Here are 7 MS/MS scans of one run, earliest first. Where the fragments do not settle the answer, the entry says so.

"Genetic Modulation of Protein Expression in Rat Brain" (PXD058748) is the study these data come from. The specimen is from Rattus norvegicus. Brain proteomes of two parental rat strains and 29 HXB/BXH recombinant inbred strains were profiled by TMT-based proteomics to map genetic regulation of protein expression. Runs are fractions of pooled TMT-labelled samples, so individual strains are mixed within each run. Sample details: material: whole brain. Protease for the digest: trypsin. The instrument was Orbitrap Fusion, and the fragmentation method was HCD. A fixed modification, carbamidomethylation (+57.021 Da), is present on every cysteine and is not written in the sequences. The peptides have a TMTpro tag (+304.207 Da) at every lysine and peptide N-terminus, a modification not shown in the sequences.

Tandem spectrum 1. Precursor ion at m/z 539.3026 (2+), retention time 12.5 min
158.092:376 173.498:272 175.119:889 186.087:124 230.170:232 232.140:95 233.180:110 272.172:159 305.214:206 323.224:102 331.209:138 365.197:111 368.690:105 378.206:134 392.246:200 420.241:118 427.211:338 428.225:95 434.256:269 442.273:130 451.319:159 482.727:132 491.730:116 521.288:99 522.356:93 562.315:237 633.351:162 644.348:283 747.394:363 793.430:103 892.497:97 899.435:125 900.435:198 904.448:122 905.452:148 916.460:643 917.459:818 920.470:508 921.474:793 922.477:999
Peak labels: 175.119 y1, 158.092 y1-NH3, 747.394 b4, 644.348 y6, 434.256 b1, 562.315 b2, 305.214 intact tag, 633.351 b3, 331.209 y3, 428.225 y4-NH3, 232.140 y2
Shortlist:
#1 EQANVGR (strong, 90%)

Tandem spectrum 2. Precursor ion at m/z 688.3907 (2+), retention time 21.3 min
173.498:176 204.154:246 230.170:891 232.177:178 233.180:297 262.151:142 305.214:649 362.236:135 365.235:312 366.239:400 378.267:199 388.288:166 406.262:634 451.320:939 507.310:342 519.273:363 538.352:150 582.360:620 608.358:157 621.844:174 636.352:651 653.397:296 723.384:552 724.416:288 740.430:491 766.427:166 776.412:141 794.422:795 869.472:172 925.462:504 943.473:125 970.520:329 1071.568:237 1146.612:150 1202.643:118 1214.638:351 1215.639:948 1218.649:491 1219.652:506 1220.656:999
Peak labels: 451.320 y1, 636.352 b3, 305.214 intact tag, 406.262 b1, 925.462 b6, 740.430 y4, 507.310 b2, 970.520 y6, 378.267 a1, 869.472 y5, 608.358 a3
Shortlist:
#1 TTEMSAK (very weak, 25%)
#2 TTESMAK (very weak, 5%)
The peaks leave doubt about the order of one residue pair.

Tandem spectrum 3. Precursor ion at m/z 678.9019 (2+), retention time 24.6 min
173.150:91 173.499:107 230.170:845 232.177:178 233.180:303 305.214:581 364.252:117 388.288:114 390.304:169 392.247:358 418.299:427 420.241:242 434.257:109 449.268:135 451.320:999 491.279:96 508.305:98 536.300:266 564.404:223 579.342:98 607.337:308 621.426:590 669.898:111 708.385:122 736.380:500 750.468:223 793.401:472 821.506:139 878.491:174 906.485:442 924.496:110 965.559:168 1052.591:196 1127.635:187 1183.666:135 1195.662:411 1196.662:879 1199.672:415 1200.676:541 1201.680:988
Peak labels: 451.320 y1, 305.214 intact tag, 793.401 b6, 906.485 b7, 564.404 y2, 878.491 a7, 669.898 precursor-H2O++, 434.257 b1, 491.279 b2
Shortlist:
#1 EGGASSLK (weak, 40%)

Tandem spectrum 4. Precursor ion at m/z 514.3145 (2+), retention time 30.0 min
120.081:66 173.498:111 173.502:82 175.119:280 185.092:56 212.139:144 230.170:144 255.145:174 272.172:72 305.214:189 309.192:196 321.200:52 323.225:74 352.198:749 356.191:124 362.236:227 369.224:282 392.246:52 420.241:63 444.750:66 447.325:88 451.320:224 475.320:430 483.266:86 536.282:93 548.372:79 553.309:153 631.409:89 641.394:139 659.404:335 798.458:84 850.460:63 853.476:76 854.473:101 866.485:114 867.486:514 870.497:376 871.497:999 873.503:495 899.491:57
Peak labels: 352.198 y3-NH3, 475.320 b2, 659.404 b4, 369.224 y3, 175.119 y1, 362.236 b1, 305.214 intact tag, 255.145 y2-NH3, 553.309 y5, 641.394 b4-H2O, 536.282 y5-NH3, 631.409 a4, 447.325 a2, 272.172 y2
Shortlist:
#1 GLSPPPR (moderate, 65%)

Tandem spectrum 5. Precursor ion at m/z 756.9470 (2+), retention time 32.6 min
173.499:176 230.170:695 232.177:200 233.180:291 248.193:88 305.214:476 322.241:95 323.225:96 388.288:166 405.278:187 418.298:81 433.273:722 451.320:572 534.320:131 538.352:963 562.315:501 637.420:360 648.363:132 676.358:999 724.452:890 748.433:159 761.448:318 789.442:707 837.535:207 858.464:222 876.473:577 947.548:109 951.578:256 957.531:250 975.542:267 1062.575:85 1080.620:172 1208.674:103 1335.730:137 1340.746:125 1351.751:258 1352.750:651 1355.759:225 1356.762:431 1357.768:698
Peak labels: 676.358 b3, 538.352 y2, 724.452 y4, 789.442 b4, 876.473 b5, 451.320 y1, 562.315 b2, 305.214 intact tag, 637.420 y3, 761.448 a4, 975.542 b6, 951.578 y6, 957.531 b6-H2O, 858.464 b5-H2O, 837.535 y5, 748.433 precursor-NH3++, 648.363 a3, 534.320 a2, 947.548 a6, 1062.575 b7
Shortlist:
#1 EQNISVSK (weak, 50%)
#2 EQINSVSK (very weak, 20%)
#3 QEINSVSK (very weak, 5%)
The peaks leave doubt about the order of one residue pair.

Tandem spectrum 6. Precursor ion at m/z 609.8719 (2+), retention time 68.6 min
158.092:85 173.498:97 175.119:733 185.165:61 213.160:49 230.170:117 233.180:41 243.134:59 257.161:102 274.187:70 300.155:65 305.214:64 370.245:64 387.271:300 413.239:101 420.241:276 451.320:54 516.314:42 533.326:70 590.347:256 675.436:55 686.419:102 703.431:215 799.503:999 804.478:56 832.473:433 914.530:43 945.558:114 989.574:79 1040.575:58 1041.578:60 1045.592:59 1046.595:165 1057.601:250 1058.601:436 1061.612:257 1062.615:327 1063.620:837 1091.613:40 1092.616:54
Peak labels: 175.119 y1, 832.473 b5, 387.271 y3, 590.347 b3, 703.431 b4, 945.558 b6, 257.161 y2-NH3, 158.092 y1-NH3, 274.187 y2, 305.214 intact tag, 370.245 y3-NH3, 804.478 a5, 675.436 a4, 516.314 y4
Shortlist:
#1 EGVLELVR (moderate, 75%)
#2 EVGLELVR (very weak, 5%)
The peaks leave doubt about the order of one residue pair.

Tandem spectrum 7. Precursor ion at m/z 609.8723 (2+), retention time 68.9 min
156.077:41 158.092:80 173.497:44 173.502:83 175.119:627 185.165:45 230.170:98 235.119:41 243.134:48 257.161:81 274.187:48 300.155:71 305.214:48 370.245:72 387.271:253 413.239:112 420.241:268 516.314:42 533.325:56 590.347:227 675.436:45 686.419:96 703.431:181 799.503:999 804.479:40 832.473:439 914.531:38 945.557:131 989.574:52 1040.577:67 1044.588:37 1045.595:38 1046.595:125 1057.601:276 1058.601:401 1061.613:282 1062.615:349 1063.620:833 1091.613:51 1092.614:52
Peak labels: 175.119 y1, 832.473 b5, 387.271 y3, 590.347 b3, 703.431 b4, 945.557 b6, 257.161 y2-NH3, 158.092 y1-NH3, 370.245 y3-NH3, 274.187 y2, 305.214 intact tag, 675.436 a4, 516.314 y4, 804.479 a5
Shortlist:
#1 EGVLELVR (moderate, 75%)
#2 EVGLELVR (very weak, 5%)
The peaks leave doubt about the order of one residue pair.